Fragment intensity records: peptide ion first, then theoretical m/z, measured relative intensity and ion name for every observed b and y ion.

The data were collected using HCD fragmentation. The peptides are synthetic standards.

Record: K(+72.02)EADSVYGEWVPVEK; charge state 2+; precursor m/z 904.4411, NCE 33
> 147.113;5 y1+
> 276.155;15 y2+
> 330.166;20 b2+
> 375.224;5 y3+
> 401.203;14 b3+
> 472.277;100 y4+
> 516.230;7 b4+
> 571.345;9 y5+
> 603.262;2 b5+
> 757.424;3 y6+
> 886.467;2 y7+
> 943.488;7 y8+
> 1106.552;13 y9+
> 1205.620;3 y10+
> 1292.652;3 y11+
> 1407.679;2 y12+
> 1478.716;4 y13+

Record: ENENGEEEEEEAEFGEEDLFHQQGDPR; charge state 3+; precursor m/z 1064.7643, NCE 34
> 175.119;12 y1+
> 244.093;6 b2+
> 272.172;100 y2+
> 373.135;1 b3+
> 572.279;3 y5+
> 700.337;4 y6+
> 837.396;4 y7+
> 837.879;1 y14++
> 984.465;3 y8+
> 1097.549;3 y9+
> 1212.576;2 y10+
> 1527.682;2 y13+

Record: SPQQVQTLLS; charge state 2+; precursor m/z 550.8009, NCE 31
> 106.050;43 y1+
> 185.092;29 b2+
> 219.134;100 y2+
> 313.151;8 b3+
> 433.266;9 y4+
> 441.209;66 b4+
> 540.278;41 b5+
> 561.324;2 y5+
> 668.336;32 b6+
> 769.384;75 b7+
> 882.468;37 b8+
> 916.510;4 y8+
> 995.552;2 b9+

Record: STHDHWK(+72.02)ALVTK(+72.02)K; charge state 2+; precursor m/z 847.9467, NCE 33
> 147.113;40 y1+
> 326.146;14 b3+
> 347.229;100 y2+
> 441.173;49 b4+
> 448.277;99 y3+
> 482.717;22 b7++
> 518.236;56 b8++
> 547.345;30 y4+
> 574.778;24 b9++
> 578.232;37 b5+
> 624.312;6 b10++
> 627.864;7 y9++
> 660.429;11 y5+
> 685.377;7 y10++
> 731.466;24 y6+
> 753.907;25 y11++
> 764.311;33 b6+
> 931.582;23 y7+
> 964.427;49 b7+
> 1035.464;60 b8+
> 1117.662;24 y8+
> 1148.548;70 b9+
> 1247.617;42 b10+
> 1254.720;27 y9+
> 1348.664;13 b11+
> 1369.747;10 y10+
> 1548.781;5 b12+

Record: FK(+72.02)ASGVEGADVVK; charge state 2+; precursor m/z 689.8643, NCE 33
> 147.113;12 y1+
> 246.181;8 y2+
> 345.250;7 y3+
> 348.192;56 b2+
> 359.193;4 y7++
> 396.200;1 b7++
> 419.229;22 b3+
> 424.711;1 b8++
> 460.230;1 b9++
> 460.277;8 y4+
> 506.261;2 b4+
> 516.272;2 y11++
> 531.314;2 y5+
> 563.282;2 b5+
> 588.335;17 y6+
> 616.330;3 y12++
> 662.351;2 b6+
> 717.378;15 y7+
> 791.393;1 b7+
> 816.446;7 y8+
> 873.468;20 y9+
> 919.452;2 b9+
> 960.500;50 y10+
> 1031.537;100 y11+
> 1034.479;3 b10+
> 1231.653;4 y12+

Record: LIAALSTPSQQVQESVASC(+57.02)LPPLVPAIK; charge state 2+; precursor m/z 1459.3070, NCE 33
> 147.113;3 y1+
> 227.175;7 b2+
> 260.197;9 y2+
> 298.213;14 b3+
> 331.234;4 y3+
> 369.250;22 b4+
> 428.287;100 y4+
> 482.334;4 b5+
> 527.355;10 y5+
> 640.439;1 y6+
> 737.492;9 y7+
> 834.545;81 y8+
> 947.629;6 y9+
> 1107.659;4 y10+
> 1194.692;7 y11+
> 1265.729;10 y12+
> 1364.797;2 y13+
> 1451.829;4 y14+
> 1580.872;3 y15+
> 1708.930;2 y16+
> 1807.999;2 y17+

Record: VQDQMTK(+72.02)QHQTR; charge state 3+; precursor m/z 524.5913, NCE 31
> 175.119;22 y1+
> 228.134;42 b2+
> 271.146;2 y4++
> 276.167;23 y2+
> 335.175;5 y5++
> 343.161;12 b3+
> 404.225;29 y3+
> 435.233;19 y6++
> 471.220;1 b4+
> 485.757;39 y7++
> 516.245;2 b8++
> 541.284;41 y4+
> 551.277;19 y8++
> 602.260;2 b5+
> 615.306;14 y9++
> 669.343;29 y5+
> 672.820;100 y10++
> 699.328;1 b11++
> 736.849;10 y11++
> 869.459;17 y6+
> 970.506;29 y7+
> 1101.547;17 y8+
> 1229.606;1 y9+

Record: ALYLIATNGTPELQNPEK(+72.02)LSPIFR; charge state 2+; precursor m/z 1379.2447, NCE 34
> 175.119;11 y1+
> 185.128;17 b2+
> 322.187;8 y2+
> 348.192;100 b3+
> 435.271;1 y3+
> 461.276;63 b4+
> 532.324;49 y4+
> 574.360;16 b5+
> 619.356;46 y5+
> 645.397;8 b6+
> 732.440;21 y6+
> 746.445;3 b7+
> 870.470;3 y14++
> 917.509;4 b9+
> 932.556;20 y7+
> 1018.557;2 b10+
> 1061.599;3 y8+
> 1158.652;59 y9+
> 1272.695;34 y10+
> 1400.753;18 y11+
> 1513.837;14 y12+
> 1642.880;2 y13+
> 1739.933;83 y14+
> 1840.980;6 y15+
> 1898.002;16 y16+

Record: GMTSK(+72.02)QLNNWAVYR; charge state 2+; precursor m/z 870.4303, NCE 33
> 175.119;45 y1+
> 189.069;20 b2+
> 290.117;17 b3+
> 338.182;60 y2+
> 437.251;29 y3+
> 508.288;44 y4+
> 577.265;6 b5+
> 694.367;27 y5+
> 705.324;3 b6+
> 783.375;2 b13++
> 808.410;31 y6+
> 818.408;5 b7+
> 922.453;86 y7+
> 1035.537;94 y8+
> 1163.596;100 y9+
> 1363.712;27 y10+
> 1450.744;21 y11+
> 1551.791;9 y12+

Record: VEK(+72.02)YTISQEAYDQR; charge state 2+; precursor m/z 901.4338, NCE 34
> 175.119;28 y1+
> 229.118;11 b2+
> 303.178;100 y2+
> 418.204;10 y3+
> 429.234;58 b3+
> 581.268;10 y4+
> 592.298;2 b4+
> 652.305;26 y5+
> 693.345;3 b5+
> 781.348;16 y6+
> 909.406;14 y7+
> 996.438;80 y8+
> 1109.522;36 y9+
> 1210.570;69 y10+
> 1373.633;41 y11+
> 1573.749;8 y12+

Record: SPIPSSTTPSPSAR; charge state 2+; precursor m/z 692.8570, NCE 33
> 175.119;6 y1+
> 185.092;30 b2+
> 298.176;12 b3+
> 395.229;1 b4+
> 430.241;4 y4+
> 517.273;1 y5+
> 544.273;22 y11++
> 600.815;2 y12++
> 614.326;27 y6+
> 715.373;10 y7+
> 816.421;9 y8+
> 903.453;11 y9+
> 990.485;15 y10+
> 1087.538;100 y11+
> 1200.622;7 y12+

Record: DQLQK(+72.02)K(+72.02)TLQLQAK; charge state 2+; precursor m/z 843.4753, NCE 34
> 147.113;39 y1+
> 218.150;31 y2+
> 244.093;100 b2+
> 346.208;14 y3+
> 357.177;36 b3+
> 401.245;12 y7++
> 459.293;12 y4+
> 485.235;11 b4+
> 587.351;18 y5+
> 685.352;16 b5+
> 700.435;26 y6+
> 801.483;47 y7+
> 1001.599;40 y8+
> 1201.715;35 y9+

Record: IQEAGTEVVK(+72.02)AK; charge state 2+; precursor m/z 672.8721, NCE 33
> 147.113;16 y1+
> 218.150;23 y2+
> 242.150;20 b2+
> 371.193;9 b3+
> 418.266;70 y3+
> 442.230;2 b4+
> 517.334;52 y4+
> 616.403;42 y5+
> 745.445;38 y6+
> 846.493;28 y7+
> 903.515;99 y8+
> 927.478;1 b9+
> 974.552;75 y9+
> 1103.594;100 y10+

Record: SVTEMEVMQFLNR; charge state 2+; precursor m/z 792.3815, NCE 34
> 175.119;100 y1+
> 187.108;36 b2+
> 288.155;26 b3+
> 289.162;19 y2+
> 402.246;13 y3+
> 417.198;5 b4+
> 549.314;22 y4+
> 677.373;28 y5+
> 808.413;64 y6+
> 907.482;61 y7+
> 1036.524;60 y8+
> 1167.565;54 y9+
> 1296.608;18 y10+
> 1397.655;26 y11+